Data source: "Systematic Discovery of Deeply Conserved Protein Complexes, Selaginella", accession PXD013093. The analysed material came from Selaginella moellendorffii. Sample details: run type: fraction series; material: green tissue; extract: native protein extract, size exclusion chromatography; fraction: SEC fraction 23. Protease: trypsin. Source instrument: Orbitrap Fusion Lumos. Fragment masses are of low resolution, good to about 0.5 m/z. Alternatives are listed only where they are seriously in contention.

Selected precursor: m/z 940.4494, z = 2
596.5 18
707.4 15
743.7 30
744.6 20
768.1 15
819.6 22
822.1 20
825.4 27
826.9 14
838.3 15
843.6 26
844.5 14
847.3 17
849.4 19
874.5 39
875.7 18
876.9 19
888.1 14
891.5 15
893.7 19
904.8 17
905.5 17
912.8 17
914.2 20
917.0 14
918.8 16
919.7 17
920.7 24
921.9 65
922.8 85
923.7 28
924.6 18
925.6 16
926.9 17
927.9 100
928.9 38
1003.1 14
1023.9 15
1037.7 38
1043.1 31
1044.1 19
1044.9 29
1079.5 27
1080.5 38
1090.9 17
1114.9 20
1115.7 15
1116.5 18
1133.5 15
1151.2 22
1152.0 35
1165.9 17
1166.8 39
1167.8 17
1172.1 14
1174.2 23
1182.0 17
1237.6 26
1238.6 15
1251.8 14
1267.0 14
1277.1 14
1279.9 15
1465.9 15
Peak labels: {"596.5": "y5+", "743.7": "y6+ +F", "874.5": "y7+ +M", "1037.7": "y8+ +Y", "1166.8": "y9+ +E", "1279.9": "y10+ +L", "1465.9": "y12+ +DA", "843.6": "b8+", "844.5": "b8+ M+1", "875.7": "y7+ M+1", "1167.8": "y9+ M+1"}
Peptide call: TTLVDALEYMFNYSGR
Probability correct: 0.90
Mods: none | Elemental formula: C84H126N20O27S | Explained intensity: 18% | Backbone bonds with an ion: 7 of 15 | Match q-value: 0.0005 | Stretches of unproven order: T1-V4, D5-A6, N12-R16